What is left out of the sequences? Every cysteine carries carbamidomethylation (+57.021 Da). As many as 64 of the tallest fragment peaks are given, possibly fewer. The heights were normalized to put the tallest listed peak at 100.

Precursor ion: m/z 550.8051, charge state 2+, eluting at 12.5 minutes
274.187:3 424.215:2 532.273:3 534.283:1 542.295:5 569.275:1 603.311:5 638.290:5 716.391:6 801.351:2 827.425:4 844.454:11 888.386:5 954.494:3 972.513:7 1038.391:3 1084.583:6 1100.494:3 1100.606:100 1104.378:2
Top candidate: KQQLAEEVR, 99%
Error: -2.7 ppm
Backbone bonds with an ion: 6 of 8
Source protein: Metallo-beta-lactamase protein (CCNA_00854, A0A0H3C7Z2)
Annotated peaks: y2 (274.187), y4 (532.273), precursor-NH3(2+) (542.295), y5 (603.311), y6 (716.391), b7 (827.425), y7 (844.454), y8-H2O (954.494), y8 (972.513), precursor (1100.606)

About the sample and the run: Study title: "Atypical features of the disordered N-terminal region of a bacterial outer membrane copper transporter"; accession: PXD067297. The sample derives from Caulobacter vibrioides NA1000. Cleavage enzyme: trypsin. Mass spectrometer used: timsTOF Pro.